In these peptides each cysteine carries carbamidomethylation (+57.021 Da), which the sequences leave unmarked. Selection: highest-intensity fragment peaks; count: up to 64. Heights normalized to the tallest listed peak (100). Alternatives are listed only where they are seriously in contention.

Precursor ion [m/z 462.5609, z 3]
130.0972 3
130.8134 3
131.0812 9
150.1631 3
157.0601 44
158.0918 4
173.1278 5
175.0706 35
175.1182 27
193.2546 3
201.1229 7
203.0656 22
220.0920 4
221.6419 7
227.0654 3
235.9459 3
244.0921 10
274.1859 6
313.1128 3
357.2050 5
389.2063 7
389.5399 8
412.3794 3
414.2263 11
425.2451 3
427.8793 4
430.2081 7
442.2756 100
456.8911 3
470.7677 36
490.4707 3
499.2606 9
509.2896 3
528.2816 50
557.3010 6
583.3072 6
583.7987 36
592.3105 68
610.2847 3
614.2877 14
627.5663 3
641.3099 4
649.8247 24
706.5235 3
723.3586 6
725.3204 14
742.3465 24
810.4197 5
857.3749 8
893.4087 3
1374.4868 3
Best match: SDQDLNRDPAVR
Assignment confidence: secure
Mods: none; Molecular formula: C55H92N20O22; Calculated monoisotopic mass: 1384.6695 Da; Backbone bonds with an ion: 10 of 11; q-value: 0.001; From protein: Uncharacterized protein (NVIE_016740, A0A060HS03); Protein positions: 734-745; Precursor neutral mass: 1384.661 Da; Cleavage: one end was not made by the enzyme
Peaks accounted for:
y1-NH3	158.0918
a2	175.0706
y1	175.1182
b2	203.0656
y4^2	221.6419
internal DQ	244.0921
y2	274.1859
b3-H2O	313.1128
y6^2	357.2050
y7^2	414.2263
y4-NH3	425.2451
y4	442.2756
p-NH3^3	456.8911
y8^2	470.7677
internal DLNR	499.2606
y9^2	528.2816
y5	557.3010
y10-H2O^2	583.3072
y10-NH3^2	583.7987
y10^2	592.3105
y11-NH3^2	641.3099
y11^2	649.8247
y7-NH3	810.4197

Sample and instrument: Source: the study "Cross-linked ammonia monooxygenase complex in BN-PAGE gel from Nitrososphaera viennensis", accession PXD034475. organism=Nitrososphaera viennensis EN76. Sample conditions: strain: EN76; material: membrane protein complex (ammonia monooxygenase band); treatment: DSSO cross-linking; medium: freshwater medium with ammonium chloride and pyruvate, continuous culture; extract: DDM membrane extract, BN-PAGE band 7. The enzyme used for digestion was trypsin. Fragmentation: HCD; instrument: Q Exactive HF.